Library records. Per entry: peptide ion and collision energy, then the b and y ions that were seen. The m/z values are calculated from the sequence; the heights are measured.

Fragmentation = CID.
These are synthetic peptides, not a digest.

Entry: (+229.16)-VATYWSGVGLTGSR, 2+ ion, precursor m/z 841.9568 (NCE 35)
1508.795: 12 (b13) | 1421.763: 2 (b12) | 1364.741: 9 (b11) | 1354.675: 100 (y13) | 1283.638: 57 (y12)
1263.693: 18 (b10) | 1182.590: 52 (y11) | 1150.609: 20 (b9) | 1093.588: 36 (b8) | 1019.527: 74 (y10)
994.520: 24 (b7) | 937.498: 27 (b6) | 850.466: 23 (b5) | 746.416: 33 (y8) | 689.394: 9 (y7)
664.387: 54 (b4) | 642.323: 7 (y12(2+)) | 591.799: 9 (y11(2+)) | 590.326: 29 (y6) | 533.304: 5 (y5)
501.323: 51 (b3) | 420.220: 7 (y4) | 400.276: 46 (b2) | 373.711: 1 (y8(2+)) | 345.201: 2 (y7(2+))
329.239: 52 (b1) | 319.172: 3 (y3)

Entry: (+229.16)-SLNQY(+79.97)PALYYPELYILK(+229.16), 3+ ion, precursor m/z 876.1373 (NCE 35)
1522.718: 54 (b10) | 1430.813: 7 (y9) | 1359.655: 36 (b9) | 1267.750: 10 (y8) | 1196.591: 27 (b8)
1155.605: 2 (y16(2+)) | 1104.687: 68 (y7) | 1099.063: 7 (y15(2+)) | 1083.507: 15 (b7) | 1042.041: 5 (y14(2+))
1007.634: 5 (y6) | 978.012: 7 (y13(2+)) | 915.417: 22 (b5) | 856.497: 49 (y12(2+)) | 807.971: 8 (y11(2+))
772.452: 12 (y10(2+)) | 765.507: 64 (y4) | 715.910: 14 (y9(2+)) | 672.388: 8 (b4) | 634.379: 34 (y8(2+))
602.444: 47 (y3) | 552.847: 51 (y7(2+)) | 544.329: 10 (b3) | 504.321: 7 (y6(2+)) | 489.360: 97 (y2)
430.286: 2 (b2) | 383.257: 2 (y4(2+)) | 376.276: 100 (y1) | 301.726: 3 (y3(2+))

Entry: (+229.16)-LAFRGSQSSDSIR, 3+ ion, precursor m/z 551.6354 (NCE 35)
936.438: 7 (y9) | 792.385: 2 (y7) | 739.894: 29 (b12(2+)) | 717.461: 2 (b4) | 683.352: 31 (b11(2+))
664.326: 12 (y6) | 655.826: 7 (y12(2+)) | 639.836: 100 (b10(2+)) | 620.307: 2 (y11(2+)) | 582.322: 4 (b9(2+))
577.294: 6 (y5) | 561.360: 6 (b3) | 538.806: 4 (b8(2+)) | 495.290: 3 (b7(2+)) | 490.262: 3 (y4)
431.261: 3 (b6(2+)) | 414.291: 9 (b2) | 387.745: 3 (b5(2+)) | 375.235: 54 (y3) | 359.234: 9 (b4(2+))
343.254: 4 (b1) | 288.203: 2 (y2) | 175.119: 10 (y1)

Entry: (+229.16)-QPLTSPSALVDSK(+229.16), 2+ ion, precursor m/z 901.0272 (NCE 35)
1443.826: 100 (y12) | 1425.779: 7 (b12) | 1346.773: 4 (y11) | 1338.747: 58 (b11) | 1233.689: 19 (y10)
1223.720: 10 (b10) | 1132.641: 25 (y9) | 1124.651: 9 (b9) | 1045.609: 52 (y8) | 1011.567: 7 (b8)
948.556: 4 (y7) | 940.530: 2 (b7) | 861.524: 6 (y6) | 790.487: 10 (y5) | 756.445: 28 (b5)
722.416: 16 (y12(2+)) | 677.403: 13 (y4) | 669.413: 21 (b4) | 578.335: 18 (y3) | 568.366: 12 (b3)
523.308: 2 (y8(2+)) | 463.308: 73 (y2) | 455.282: 3 (b2) | 376.276: 6 (y1) | 358.229: 49 (b1)

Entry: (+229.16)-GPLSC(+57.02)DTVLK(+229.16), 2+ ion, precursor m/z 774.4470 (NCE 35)
1261.702: 18 (y9) | 1172.618: 37 (b9) | 1164.650: 2 (y8) | 1059.534: 32 (b8) | 1051.566: 23 (y7)
964.534: 17 (y6) | 960.466: 13 (b7) | 859.418: 99 (b6) | 804.503: 11 (y5) | 744.391: 9 (b5)
689.476: 100 (y4) | 631.355: 9 (y9(2+)) | 588.428: 14 (y3) | 584.361: 14 (b4) | 497.328: 16 (b3)
489.360: 39 (y2) | 384.244: 2 (b2) | 376.276: 47 (y1) | 287.192: 9 (b1)

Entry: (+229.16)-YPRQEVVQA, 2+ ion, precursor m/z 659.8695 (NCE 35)
1101.625: 20 (b7) | 1002.557: 9 (b6) | 926.505: 38 (y8) | 903.489: 4 (b5) | 615.346: 100 (b8(2+))
551.316: 25 (b7(2+)) | 501.782: 14 (b6(2+)) | 452.248: 17 (b5(2+)) | 393.234: 12 (b1) | 387.727: 2 (b4(2+))
218.114: 2 (y2)

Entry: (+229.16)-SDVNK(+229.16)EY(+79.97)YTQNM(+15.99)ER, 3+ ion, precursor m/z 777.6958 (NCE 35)
1374.671: 1 (b7) | 1329.482: 3 (y9) | 1200.439: 11 (y8) | 1131.641: 2 (b6) | 1078.984: 72 (b13(2+))
1014.463: 13 (b12(2+)) | 1007.943: 26 (y13(2+)) | 1002.598: 9 (b5) | 957.409: 12 (y7) | 950.429: 100 (y12(2+))
940.945: 50 (b11(2+)) | 900.895: 38 (y11(2+)) | 883.924: 20 (b10(2+)) | 843.873: 17 (y10(2+)) | 819.894: 8 (b9(2+))
794.346: 9 (y6) | 769.371: 5 (b8(2+)) | 693.298: 10 (y5) | 687.839: 34 (b7(2+)) | 665.245: 4 (y9(2+))
645.341: 20 (b4) | 600.723: 2 (y8(2+)) | 566.324: 67 (b6(2+)) | 565.240: 13 (y4) | 531.298: 17 (b3)
501.803: 28 (b5(2+)) | 479.208: 1 (y7(2+)) | 451.197: 6 (y3) | 432.229: 83 (b2) | 317.202: 8 (b1)
304.162: 5 (y2)

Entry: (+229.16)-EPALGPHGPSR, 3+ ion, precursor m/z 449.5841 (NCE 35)
820.442: 3 (y8) | 794.461: 2 (b6) | 707.358: 18 (y7) | 697.408: 64 (b5) | 650.337: 17 (y6)
640.387: 36 (b4) | 586.817: 13 (b10(2+)) | 553.284: 34 (y5) | 543.301: 1 (b9(2+)) | 527.303: 56 (b3)
494.770: 34 (y10(2+)) | 466.264: 37 (b7(2+)) | 456.266: 4 (b2) | 416.225: 100 (y4) | 410.725: 12 (y8(2+))
359.213: 44 (b1) | 354.183: 26 (y7(2+)) | 325.672: 25 (y6(2+)) | 277.146: 38 (y5(2+)) | 262.151: 1 (y2)
175.119: 7 (y1)

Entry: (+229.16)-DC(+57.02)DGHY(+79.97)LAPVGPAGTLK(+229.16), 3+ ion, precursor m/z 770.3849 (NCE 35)
1495.812: 2 (y12) | 1494.629: 3 (b11) | 1437.607: 2 (b10) | 1252.783: 2 (y11) | 1241.486: 44 (b8)
1170.449: 6 (b7) | 1139.699: 6 (y10) | 1068.661: 55 (y9) | 1057.365: 2 (b6) | 982.979: 2 (y16(2+))
971.609: 6 (y8) | 967.439: 3 (b16(2+)) | 910.897: 3 (b15(2+)) | 902.963: 3 (y15(2+)) | 872.540: 49 (y7)
860.374: 8 (b14(2+)) | 845.450: 7 (y14(2+)) | 831.863: 26 (b13(2+)) | 816.939: 18 (y13(2+)) | 815.519: 56 (y6)
814.335: 7 (b5) | 796.344: 8 (b12(2+)) | 748.410: 70 (y12(2+)) | 719.307: 48 (b10(2+)) | 718.466: 12 (y5)
677.276: 3 (b4) | 669.773: 14 (b9(2+)) | 647.429: 24 (y4) | 626.895: 3 (y11(2+)) | 621.247: 100 (b8(2+))
620.255: 17 (b3) | 590.407: 10 (y3) | 585.728: 35 (b7(2+)) | 570.353: 9 (y10(2+)) | 534.834: 48 (y9(2+))
529.186: 25 (b6(2+)) | 489.360: 13 (y2) | 486.308: 2 (y8(2+)) | 436.774: 10 (y7(2+)) | 408.263: 9 (y6(2+))
407.671: 7 (b5(2+)) | 376.276: 14 (y1) | 359.737: 1 (y5(2+)) | 345.197: 3 (b1)

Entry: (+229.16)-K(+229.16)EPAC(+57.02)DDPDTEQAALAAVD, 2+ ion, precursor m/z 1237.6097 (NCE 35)
1986.948: 1 (b14) | 1915.911: 2 (b13) | 1844.874: 2 (b12) | 1758.749: 2 (y17) | 1716.815: 4 (b11)
1486.725: 12 (b9) | 1274.645: 73 (b7) | 1200.574: 8 (y12) | 1171.091: 28 (b18(2+)) | 1159.618: 31 (b6)
1121.557: 92 (b17(2+)) | 1103.521: 2 (y11) | 1086.038: 100 (b16(2+)) | 1050.520: 88 (b15(2+)) | 1044.591: 2 (b5)
993.978: 93 (b14(2+)) | 958.459: 43 (b13(2+)) | 922.940: 22 (b12(2+)) | 884.561: 3 (b4) | 858.911: 8 (b11(2+))
794.390: 2 (b10(2+)) | 743.866: 16 (b9(2+)) | 716.471: 12 (b2) | 587.428: 4 (b1) | 559.309: 1 (y6)

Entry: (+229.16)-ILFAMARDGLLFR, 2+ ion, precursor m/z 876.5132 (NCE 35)
1577.907: 15 (b12) | 1430.839: 4 (b11) | 1409.772: 2 (y12) | 1317.755: 3 (b10) | 1296.688: 2 (y11)
1204.671: 1 (b9) | 1149.620: 6 (y10) | 1147.650: 99 (b8) | 1078.583: 2 (y9) | 1032.623: 9 (b7)
947.542: 1 (y8) | 876.505: 1 (y7) | 805.484: 14 (b5) | 789.457: 17 (b12(2+)) | 720.404: 13 (y6)
715.923: 12 (b11(2+)) | 705.390: 4 (y12(2+)) | 674.444: 17 (b4) | 659.381: 5 (b10(2+)) | 648.848: 2 (y11(2+))
605.377: 100 (y5) | 603.407: 13 (b3) | 602.839: 2 (b9(2+)) | 575.313: 3 (y10(2+)) | 574.328: 6 (b8(2+))
548.355: 2 (y4) | 516.815: 2 (b7(2+)) | 474.275: 1 (y8(2+)) | 456.338: 13 (b2) | 435.271: 2 (y3)
343.254: 15 (b1) | 322.187: 2 (y2)